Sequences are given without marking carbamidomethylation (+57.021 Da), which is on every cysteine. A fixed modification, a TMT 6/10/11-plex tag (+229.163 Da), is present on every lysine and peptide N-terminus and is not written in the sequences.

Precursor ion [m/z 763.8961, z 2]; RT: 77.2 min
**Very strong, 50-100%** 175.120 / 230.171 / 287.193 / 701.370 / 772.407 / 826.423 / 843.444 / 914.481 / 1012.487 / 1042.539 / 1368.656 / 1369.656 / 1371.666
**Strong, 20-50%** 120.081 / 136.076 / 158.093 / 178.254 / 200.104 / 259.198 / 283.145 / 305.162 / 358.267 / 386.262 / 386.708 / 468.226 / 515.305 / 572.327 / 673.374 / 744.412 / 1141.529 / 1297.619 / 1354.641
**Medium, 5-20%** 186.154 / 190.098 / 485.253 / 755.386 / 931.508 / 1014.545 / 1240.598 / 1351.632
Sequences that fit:
1. GVEGEAAAQYFR (confidence 99%)
Modifications: only the fixed ones
Bond coverage: 10 of 11
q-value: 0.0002
Protein match: CRISPR-associated endonuclease Cas1 (cas1, B8FSL1)
Organism: Desulfitobacterium hafniense
Identified fragments: 175.120 = y1, 485.253 = y3, 755.386 = y6, 826.423 = y7, 1012.487 = y9, 1141.529 = y10, 1240.598 = y11, 287.193 = b1, 386.262 = b2, 515.305 = b3, 572.327 = b4, 701.370 = b5, 772.407 = b6, 843.444 = b7, 914.481 = b8, 1042.539 = b9, 158.093 = y1-NH3, 305.162 = y2-NH3, 468.226 = y3-NH3, 259.198 = a1, 358.267 = a2, 673.374 = a5, 744.412 = a6, 1014.545 = a9, 200.104 = int AQ, 120.081 = Imm-F, 136.076 = Imm-Y, 230.171 = whole tag

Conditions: This sample is of Desulfitobacterium hafniense DCB-2 origin. Conditions of this sample: strain: DCB-2; material: cells; extract: OFF-Gel peptide fraction; fraction: 02. The peptides come from proteins digested with trypsin. Fragmentation was carried out by HCD, with Orbitrap Fusion Lumos as the instrument.